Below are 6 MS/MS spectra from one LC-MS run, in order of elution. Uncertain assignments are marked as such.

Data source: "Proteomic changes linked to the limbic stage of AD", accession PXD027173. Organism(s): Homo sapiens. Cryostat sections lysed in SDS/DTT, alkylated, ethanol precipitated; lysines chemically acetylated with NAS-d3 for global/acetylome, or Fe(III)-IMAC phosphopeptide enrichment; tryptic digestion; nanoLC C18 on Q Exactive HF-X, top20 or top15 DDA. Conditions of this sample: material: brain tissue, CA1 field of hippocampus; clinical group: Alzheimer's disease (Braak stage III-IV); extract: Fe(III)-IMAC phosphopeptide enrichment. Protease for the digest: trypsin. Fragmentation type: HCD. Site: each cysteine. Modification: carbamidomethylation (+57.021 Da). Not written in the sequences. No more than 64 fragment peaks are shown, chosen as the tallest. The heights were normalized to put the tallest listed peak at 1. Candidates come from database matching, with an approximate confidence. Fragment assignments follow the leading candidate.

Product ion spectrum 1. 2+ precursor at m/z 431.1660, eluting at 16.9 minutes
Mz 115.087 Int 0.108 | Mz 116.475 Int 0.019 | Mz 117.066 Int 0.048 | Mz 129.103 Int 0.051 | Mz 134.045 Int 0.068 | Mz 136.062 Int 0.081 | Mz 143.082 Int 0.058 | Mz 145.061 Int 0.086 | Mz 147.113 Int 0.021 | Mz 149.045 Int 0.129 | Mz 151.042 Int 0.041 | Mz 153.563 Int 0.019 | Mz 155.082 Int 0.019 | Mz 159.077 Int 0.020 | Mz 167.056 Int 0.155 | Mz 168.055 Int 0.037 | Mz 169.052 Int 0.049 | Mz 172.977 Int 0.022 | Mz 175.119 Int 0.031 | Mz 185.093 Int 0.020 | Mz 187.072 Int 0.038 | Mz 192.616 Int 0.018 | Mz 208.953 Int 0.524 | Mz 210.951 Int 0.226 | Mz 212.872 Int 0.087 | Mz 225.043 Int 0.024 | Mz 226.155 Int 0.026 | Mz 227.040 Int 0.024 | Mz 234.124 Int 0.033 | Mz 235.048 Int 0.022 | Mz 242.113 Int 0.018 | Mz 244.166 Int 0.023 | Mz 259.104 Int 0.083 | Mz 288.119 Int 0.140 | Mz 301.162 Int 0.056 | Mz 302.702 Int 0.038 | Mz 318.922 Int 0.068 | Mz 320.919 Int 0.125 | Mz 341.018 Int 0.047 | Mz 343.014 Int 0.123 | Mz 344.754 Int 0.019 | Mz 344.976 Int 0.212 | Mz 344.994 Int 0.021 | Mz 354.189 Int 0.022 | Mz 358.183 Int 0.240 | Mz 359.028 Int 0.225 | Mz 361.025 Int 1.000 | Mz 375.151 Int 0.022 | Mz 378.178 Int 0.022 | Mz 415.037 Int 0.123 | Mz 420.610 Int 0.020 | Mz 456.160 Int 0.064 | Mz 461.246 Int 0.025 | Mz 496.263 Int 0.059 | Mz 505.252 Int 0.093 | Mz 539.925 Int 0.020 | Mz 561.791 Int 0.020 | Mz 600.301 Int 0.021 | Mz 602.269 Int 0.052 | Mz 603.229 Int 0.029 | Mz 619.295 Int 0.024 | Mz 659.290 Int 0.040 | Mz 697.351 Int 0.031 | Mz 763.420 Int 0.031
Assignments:
| m/z | ion |
|---|---|
| 175.12 | y1 |
| 456.16 | y4 |
| 603.23 | y5 |
| 145.06 | b2 |
| 259.10 | b3 |
| 301.16 | y3-98 |
| 358.18 | y4-98 |
| 505.25 | y5-98 |
| 619.30 | y6-98 |
| 117.07 | a2 |
Peptide call: SGNFGGS[Phospho]R
How sure: probable, 90%
Chemical formula: C31H49N12O15P; Calculated monoisotopic mass: 860.3178 Da; Share of listed intensity explained: 14%; Protein: Heterogeneous nuclear ribonucleoproteins A2/B1 (HNRNPA2B1, P22626)

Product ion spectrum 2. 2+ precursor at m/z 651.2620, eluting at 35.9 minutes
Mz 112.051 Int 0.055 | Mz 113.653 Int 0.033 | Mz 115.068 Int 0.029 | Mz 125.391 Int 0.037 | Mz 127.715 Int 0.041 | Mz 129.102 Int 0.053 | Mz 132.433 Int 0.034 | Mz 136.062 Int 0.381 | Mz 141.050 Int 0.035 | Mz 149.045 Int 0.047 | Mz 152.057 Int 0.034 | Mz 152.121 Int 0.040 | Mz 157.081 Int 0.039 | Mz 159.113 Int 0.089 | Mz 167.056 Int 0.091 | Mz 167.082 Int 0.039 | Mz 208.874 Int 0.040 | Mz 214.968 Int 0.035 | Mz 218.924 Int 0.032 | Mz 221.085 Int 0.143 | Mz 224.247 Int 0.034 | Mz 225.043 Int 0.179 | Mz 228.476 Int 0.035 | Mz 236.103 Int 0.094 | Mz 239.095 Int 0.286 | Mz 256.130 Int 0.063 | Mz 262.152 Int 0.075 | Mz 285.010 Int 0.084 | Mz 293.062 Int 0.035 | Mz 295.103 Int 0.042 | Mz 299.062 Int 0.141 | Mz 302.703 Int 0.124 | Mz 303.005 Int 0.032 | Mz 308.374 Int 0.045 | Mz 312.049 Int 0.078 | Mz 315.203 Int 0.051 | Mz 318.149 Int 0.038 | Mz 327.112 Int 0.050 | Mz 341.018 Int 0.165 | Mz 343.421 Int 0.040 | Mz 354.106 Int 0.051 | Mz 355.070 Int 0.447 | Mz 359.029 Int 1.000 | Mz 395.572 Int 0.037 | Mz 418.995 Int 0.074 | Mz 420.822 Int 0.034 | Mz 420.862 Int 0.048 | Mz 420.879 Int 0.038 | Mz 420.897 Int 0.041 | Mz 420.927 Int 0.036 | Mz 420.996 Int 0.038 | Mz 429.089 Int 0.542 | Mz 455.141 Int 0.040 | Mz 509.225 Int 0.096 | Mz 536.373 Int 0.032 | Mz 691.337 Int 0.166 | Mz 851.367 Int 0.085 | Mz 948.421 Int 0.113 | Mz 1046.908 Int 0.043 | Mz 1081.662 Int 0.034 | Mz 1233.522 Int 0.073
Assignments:
| m/z | ion |
|---|---|
| 262.15 | y2 |
| 691.34 | y6 |
| 851.37 | y7 |
| 948.42 | y8 |
| 354.11 | b3 |
| 509.23 | y9-98^2+ |
| 256.13 | b3-98 |
| 159.11 | a2 |
Peptide call: SVS[Phospho]PCSNVESR
How sure: probable, 85%
Other possibilities: S[Phospho]VSPCSNVESR, outside chance, 5%
Positional isomers that this scan does not fully resolve.
Chemical formula: C47H81N16O23PS; Calculated monoisotopic mass: 1300.5119 Da; Share of listed intensity explained: 12%; Protein: Serine/arginine repetitive matrix protein 2 (SRRM2, Q9UQ35)

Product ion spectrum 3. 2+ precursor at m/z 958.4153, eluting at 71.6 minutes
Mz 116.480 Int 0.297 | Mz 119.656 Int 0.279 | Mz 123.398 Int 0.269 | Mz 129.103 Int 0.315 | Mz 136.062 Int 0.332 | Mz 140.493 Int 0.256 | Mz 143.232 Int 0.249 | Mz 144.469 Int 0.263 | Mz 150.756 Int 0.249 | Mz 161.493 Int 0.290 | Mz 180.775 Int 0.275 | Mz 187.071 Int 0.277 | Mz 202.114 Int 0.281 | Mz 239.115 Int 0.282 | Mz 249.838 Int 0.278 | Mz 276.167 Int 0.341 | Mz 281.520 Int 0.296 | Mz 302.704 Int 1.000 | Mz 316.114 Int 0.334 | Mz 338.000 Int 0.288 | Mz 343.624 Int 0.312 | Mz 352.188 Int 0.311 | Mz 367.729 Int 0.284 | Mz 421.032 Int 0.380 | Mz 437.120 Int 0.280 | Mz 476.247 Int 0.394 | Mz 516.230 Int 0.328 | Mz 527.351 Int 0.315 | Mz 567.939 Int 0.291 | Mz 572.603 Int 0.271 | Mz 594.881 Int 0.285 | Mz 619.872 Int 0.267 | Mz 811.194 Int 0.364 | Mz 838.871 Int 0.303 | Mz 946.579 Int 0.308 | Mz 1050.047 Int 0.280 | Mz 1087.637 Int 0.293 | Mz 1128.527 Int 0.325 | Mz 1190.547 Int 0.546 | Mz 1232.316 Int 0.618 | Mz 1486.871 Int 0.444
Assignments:
| m/z | ion |
|---|---|
| 276.17 | y2 |
| 476.25 | y4 |
| 187.07 | b2 |
| 316.11 | b3 |
| 516.23 | b5 |
Peptide call: ADEVTLS[Phospho]EAGSTAGAAETR
How sure: uncertain, 50%
Other possibilities: ADEVTLSEAGS[Phospho]TAGAAETR, outside chance, 25%; ADEVTLSEAGST[Phospho]AGAAETR, outside chance, 15%
Positional isomers that this scan does not fully resolve.
Protein: Paralemmin-1 (PALM, O75781)

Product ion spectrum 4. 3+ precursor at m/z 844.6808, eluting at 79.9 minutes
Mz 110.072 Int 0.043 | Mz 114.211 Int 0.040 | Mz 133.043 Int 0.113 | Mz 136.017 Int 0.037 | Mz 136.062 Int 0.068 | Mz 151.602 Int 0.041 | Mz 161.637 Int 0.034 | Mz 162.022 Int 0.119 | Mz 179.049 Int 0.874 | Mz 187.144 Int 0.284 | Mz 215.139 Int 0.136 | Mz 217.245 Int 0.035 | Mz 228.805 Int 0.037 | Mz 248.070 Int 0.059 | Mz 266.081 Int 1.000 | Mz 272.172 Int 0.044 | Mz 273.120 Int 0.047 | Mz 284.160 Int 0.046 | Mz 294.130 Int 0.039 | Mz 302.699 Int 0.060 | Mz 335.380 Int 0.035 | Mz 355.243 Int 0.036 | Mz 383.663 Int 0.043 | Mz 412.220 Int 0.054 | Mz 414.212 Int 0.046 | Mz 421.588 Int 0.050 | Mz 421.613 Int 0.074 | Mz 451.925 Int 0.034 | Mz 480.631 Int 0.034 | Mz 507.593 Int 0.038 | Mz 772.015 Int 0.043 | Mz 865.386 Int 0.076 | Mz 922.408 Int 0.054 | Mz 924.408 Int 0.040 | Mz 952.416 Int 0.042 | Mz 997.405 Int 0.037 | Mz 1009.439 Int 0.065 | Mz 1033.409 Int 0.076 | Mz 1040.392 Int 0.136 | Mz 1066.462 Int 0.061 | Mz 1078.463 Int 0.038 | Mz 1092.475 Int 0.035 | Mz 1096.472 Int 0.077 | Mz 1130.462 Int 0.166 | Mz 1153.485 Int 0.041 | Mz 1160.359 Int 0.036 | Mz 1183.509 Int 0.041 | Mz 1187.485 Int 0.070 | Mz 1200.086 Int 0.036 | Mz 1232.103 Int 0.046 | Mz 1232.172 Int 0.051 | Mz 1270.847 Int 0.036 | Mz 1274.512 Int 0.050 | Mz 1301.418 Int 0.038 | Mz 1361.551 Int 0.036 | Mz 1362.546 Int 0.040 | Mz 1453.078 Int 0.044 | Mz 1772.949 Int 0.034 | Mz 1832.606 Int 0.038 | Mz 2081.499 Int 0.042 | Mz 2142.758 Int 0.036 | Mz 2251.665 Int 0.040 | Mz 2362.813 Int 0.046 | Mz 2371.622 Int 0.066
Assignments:
| m/z | ion |
|---|---|
| 179.05 | y1 |
| 266.08 | y2 |
| 1033.41 | y9 |
| 1130.46 | y10 |
| 1187.49 | y11 |
| 1274.51 | y12 |
| 1361.55 | y13 |
| 215.14 | b2 |
| 248.07 | y2-18 |
| 1066.46 | y10-64 |
| 284.16 | b3-98 |
| 412.22 | b4-98 |
| 1040.39 | b10-18 |
| 1153.49 | b11-18 |
| 187.14 | a2 |
| 110.07 | imm(H) |
| 133.04 | imm(C(cam)) |
| 1362.55 | y13 isotope |
Peptide call: TLS[Phospho]QSSESGTLSSGPPGHTM[Oxidation]EVSC
How sure: outside chance, 35%
Other possibilities: TLSQSSES[Phospho]GTLSSGPPGHTM[Oxidation]EVSC, outside chance, 20%; TLSQSS[Phospho]ESGTLSSGPPGHTM[Oxidation]EVSC, outside chance, 20%; TLSQS[Phospho]SESGTLSSGPPGHTM[Oxidation]EVSC, outside chance, 15%
Positional isomers that this scan does not fully resolve.
Protein: Protein NDRG2 (NDRG2, Q9UN36)

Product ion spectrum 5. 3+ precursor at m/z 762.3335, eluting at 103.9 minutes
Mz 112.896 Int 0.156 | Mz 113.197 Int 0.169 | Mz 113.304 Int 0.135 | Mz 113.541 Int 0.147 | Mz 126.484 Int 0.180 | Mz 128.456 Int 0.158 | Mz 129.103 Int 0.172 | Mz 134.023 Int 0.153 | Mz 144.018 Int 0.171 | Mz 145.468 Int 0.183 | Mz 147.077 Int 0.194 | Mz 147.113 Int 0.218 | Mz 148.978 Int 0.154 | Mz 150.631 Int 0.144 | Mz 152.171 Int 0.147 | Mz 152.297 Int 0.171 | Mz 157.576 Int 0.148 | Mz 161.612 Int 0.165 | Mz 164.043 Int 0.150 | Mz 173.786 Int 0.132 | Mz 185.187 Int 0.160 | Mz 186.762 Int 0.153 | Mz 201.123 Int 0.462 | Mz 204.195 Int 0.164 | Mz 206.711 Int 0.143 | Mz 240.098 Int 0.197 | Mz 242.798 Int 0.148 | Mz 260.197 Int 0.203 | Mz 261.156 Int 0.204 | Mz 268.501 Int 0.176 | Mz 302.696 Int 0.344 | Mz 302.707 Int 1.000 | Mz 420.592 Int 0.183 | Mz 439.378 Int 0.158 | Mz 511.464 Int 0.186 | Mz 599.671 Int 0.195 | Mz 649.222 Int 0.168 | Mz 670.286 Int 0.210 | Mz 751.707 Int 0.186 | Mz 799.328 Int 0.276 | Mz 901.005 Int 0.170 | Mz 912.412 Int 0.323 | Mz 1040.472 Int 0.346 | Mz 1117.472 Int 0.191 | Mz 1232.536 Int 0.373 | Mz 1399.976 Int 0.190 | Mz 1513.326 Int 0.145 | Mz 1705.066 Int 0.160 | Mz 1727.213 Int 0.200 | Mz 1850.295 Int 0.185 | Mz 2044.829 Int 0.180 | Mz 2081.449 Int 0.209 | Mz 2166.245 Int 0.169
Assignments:
| m/z | ion |
|---|---|
| 147.11 | y1 |
| 261.16 | y2 |
| 670.29 | y5 |
| 799.33 | y6 |
| 912.41 | y7 |
| 1040.47 | y8 |
| 1117.47 | b10 |
| 129.10 | y1-18 |
| 147.08 | a2 |
Peptide call: SSSS[Phospho]PQHLNVQQLEDMYNK
How sure: uncertain, 55%
Other possibilities: SSS[Phospho]SPQHLNVQQLEDMYNK, outside chance, 15%; S[Phospho]SSSPQHLNVQQLEDMYNK, outside chance, 10%; SS[Phospho]SSPQHLNVQQLEDMYNK, outside chance, 10%
Positional isomers that this scan does not fully resolve.
Protein: Potassium voltage-gated channel subfamily B member 1 (KCNB1, Q14721)

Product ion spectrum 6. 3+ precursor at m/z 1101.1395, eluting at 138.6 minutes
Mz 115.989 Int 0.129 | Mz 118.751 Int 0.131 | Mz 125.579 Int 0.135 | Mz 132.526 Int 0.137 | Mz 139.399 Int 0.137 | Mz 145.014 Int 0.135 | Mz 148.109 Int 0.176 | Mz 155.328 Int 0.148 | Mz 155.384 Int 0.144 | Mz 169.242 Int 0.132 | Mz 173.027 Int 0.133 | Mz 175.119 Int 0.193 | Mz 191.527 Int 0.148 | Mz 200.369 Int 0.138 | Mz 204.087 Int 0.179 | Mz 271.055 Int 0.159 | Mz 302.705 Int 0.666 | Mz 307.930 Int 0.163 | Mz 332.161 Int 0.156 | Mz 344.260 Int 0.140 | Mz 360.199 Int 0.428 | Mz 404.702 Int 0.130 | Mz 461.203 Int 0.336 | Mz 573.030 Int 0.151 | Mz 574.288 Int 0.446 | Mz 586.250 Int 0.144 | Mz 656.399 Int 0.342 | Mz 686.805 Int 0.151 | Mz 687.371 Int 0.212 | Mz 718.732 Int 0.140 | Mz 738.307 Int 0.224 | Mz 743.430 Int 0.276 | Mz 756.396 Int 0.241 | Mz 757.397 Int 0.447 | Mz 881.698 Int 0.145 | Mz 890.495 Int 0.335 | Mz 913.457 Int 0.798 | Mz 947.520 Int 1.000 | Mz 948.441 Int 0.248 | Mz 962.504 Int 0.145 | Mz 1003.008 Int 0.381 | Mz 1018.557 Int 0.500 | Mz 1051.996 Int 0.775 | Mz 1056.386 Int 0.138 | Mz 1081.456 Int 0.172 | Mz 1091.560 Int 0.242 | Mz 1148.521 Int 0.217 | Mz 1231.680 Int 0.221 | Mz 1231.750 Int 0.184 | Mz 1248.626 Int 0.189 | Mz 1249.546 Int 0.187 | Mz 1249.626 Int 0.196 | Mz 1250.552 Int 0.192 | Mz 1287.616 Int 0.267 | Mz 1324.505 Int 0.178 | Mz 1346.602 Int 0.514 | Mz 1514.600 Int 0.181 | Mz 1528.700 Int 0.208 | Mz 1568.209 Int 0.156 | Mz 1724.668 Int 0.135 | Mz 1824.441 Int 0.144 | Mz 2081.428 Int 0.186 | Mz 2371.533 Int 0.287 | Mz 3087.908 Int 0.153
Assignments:
| m/z | ion |
|---|---|
| 656.40 | y6 |
| 743.43 | y7 |
| 890.50 | y8 |
| 947.52 | y9 |
| 1018.56 | y10 |
| 738.31 | b8 |
| 948.44 | b10 |
| 1148.52 | b12 |
| 332.16 | internal FSP |
Peptide call: NAPPGGDEPLAETES[Phospho]ES[Phospho]EAELAGFSPVVDVK
How sure: uncertain, 60%
Other possibilities: NAPPGGDEPLAET[Phospho]ESES[Phospho]EAELAGFSPVVDVK, outside chance, 15%; NAPPGGDEPLAET[Phospho]ES[Phospho]ESEAELAGFSPVVDVK, outside chance, 10%
Positional isomers that this scan does not fully resolve.
Protein: Reticulophagy regulator 2 (RETREG2, Q8NC44)